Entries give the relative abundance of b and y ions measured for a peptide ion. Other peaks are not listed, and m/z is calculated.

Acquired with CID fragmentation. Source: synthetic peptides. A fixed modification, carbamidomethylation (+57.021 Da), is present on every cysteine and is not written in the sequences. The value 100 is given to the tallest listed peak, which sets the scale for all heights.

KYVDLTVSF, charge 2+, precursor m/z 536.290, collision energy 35
943.477   1% "y8"
906.493   41% "b8"
819.461   100% "b7"
780.414   1% "y7"
720.393   15% "b6"
681.345   7% "y6"
619.345   39% "b5"
566.318   3% "y5"
506.261   5% "b4"
453.750   46% "b8 2+"
453.234   46% "y4"
410.234   2% "b7 2+"
391.234   11% "b3"
352.187   8% "y3"
292.166   1% "b2"
253.118   70% "y2"
166.086   17% "y1"

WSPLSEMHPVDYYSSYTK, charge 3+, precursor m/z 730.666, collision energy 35
1619.705   1% "y13"
1490.662   1% "y12"
1359.622   1% "y11"
1279.578   1% "b11"
1222.563   2% "y10"
1164.551   1% "b10"
1125.510   1% "y9"
1065.482   1% "b9"
1026.442   1% "y8"
1022.443   1% "b17 2+"
1002.456   6% "y17 2+"
971.919   1% "b16 2+"
968.429   1% "b8"
958.940   100% "y16 2+"
911.415   2% "y7"
910.414   5% "y15 2+"
890.388   1% "b15 2+"
853.872   12% "y14 2+"
846.872   1% "b14 2+"
831.371   1% "b7"
810.356   3% "y13 2+"
803.356   1% "b13 2+"
748.351   1% "y6"
745.835   2% "y12 2+"
721.824   3% "b12 2+"
700.330   1% "b6"
680.314   2% "y11 2+"
640.292   78% "b11 2+"
611.785   2% "y10 2+"
585.288   1% "y5"
582.779   1% "b10 2+"
571.287   1% "b5"
563.259   1% "y9 2+"
533.245   1% "b9 2+"
498.256   1% "y4"
484.718   1% "b8 2+"
484.255   1% "b4"
456.211   1% "y7 2+"
411.224   1% "y3"
371.171   1% "b3"
293.148   1% "y5 2+"
274.119   4% "b2"
248.160   1% "y2"
206.116   1% "y3 2+"

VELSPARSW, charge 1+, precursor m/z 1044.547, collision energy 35
945.479   1% "y8"
840.457   12% "b8"
816.436   100% "y7"
753.425   19% "b7"
703.352   4% "y6"
616.320   7% "y5"
597.324   1% "b6"
526.287   1% "b5"
519.267   1% "y4"
448.230   1% "y3"
429.234   1% "b4"
342.202   1% "b3"
292.129   1% "y2"

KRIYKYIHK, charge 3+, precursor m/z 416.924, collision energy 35
965.593   2% "b7"
852.509   1% "b6"
851.477   1% "y6"
689.446   4% "b5"
688.414   1% "y5"
561.351   50% "b4"
560.835   64% "y8 2+"
560.319   15% "y4"
551.830   100% "b8 2+"
483.300   8% "b7 2+"
482.784   2% "y7 2+"
426.758   6% "b6 2+"
398.287   7% "b3"
397.256   12% "y3"
345.227   47% "b5 2+"
344.711   2% "y5 2+"
285.203   1% "b2"
284.172   3% "y2"
281.179   11% "b4 2+"
280.663   11% "y4 2+"
199.647   1% "b3 2+"
147.113   7% "y1"
143.105   1% "b2 2+"

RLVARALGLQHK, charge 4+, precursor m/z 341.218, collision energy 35
837.542   1% "b8"
780.520   1% "b7"
695.420   1% "y6"
608.375   1% "b11 2+"
603.378   1% "y11 2+"
596.399   1% "b5"
582.336   2% "y5"
546.835   2% "y10 2+"
539.846   19% "b10 2+"
525.314   2% "y4"
497.301   4% "y9 2+"
475.817   34% "b9 2+"
461.783   7% "y8 2+"
440.298   1% "b4"
419.275   100% "b8 2+"
412.230   85% "y3"
405.919   17% "b11 3+"
402.587   3% "y11 3+"
390.764   7% "b7 2+"
369.261   2% "b3"
364.893   1% "y10 3+"
360.233   1% "b10 3+"
348.214   1% "y6 2+"
334.222   8% "b6 2+"
331.870   1% "y9 3+"
317.547   1% "b9 3+"
308.191   1% "y8 3+"
298.703   5% "b5 2+"
291.672   2% "y5 2+"
284.172   8% "y2"
279.852   1% "b8 3+"
270.192   6% "b2"
263.161   2% "y4 2+"
260.845   1% "b7 3+"
256.157   1% "y7 3+"
223.150   1% "b6 3+"
206.619   1% "y3 2+"
199.471   1% "b5 3+"
194.783   1% "y5 3+"
185.134   2% "b3 2+"
175.776   1% "y4 3+"
147.113   5% "y1"
142.589   1% "y2 2+"
138.082   1% "y3 3+"

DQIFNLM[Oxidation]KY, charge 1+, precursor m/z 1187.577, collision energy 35
1072.550   74% "y8"
1006.503   18% "b8"
944.491   24% "y7"
878.408   45% "b7"
831.407   41% "y6"
731.372   100% "b6"
684.339   30% "y5"
618.288   13% "b5"
570.296   15% "y4"
504.245   7% "b4"
457.212   16% "y3"
357.177   6% "b3"

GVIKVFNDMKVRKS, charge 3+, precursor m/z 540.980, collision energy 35
1231.687   1% "b11"
1223.656   1% "y10"
1132.618   1% "b10"
1124.588   2% "y9"
1004.523   5% "b9"
977.520   2% "y8"
873.483   40% "b8"
863.477   3% "y7"
782.456   1% "y13 2+"
758.456   7% "b7"
758.445   7% "b13 2+"
748.450   8% "y6"
732.921   55% "y12 2+"
694.398   4% "b12 2+"
676.379   43% "y11 2+"
644.413   5% "b6"
617.409   24% "y5"
616.347   2% "b11 2+"
612.332   62% "y10 2+"
566.813   1% "b10 2+"
562.798   19% "y9 2+"
502.765   1% "b9 2+"
497.345   9% "b5"
489.314   99% "y4"
489.263   99% "y8 2+"
437.245   4% "b8 2+"
432.242   3% "y7 2+"
398.276   2% "b4"
390.246   6% "y3"
374.729   100% "y6 2+"
322.710   16% "b6 2+"
309.208   7% "y5 2+"
270.181   3% "b3"
249.176   1% "b5 2+"
245.161   1% "y4 2+"
234.145   2% "y2"
157.097   1% "b2"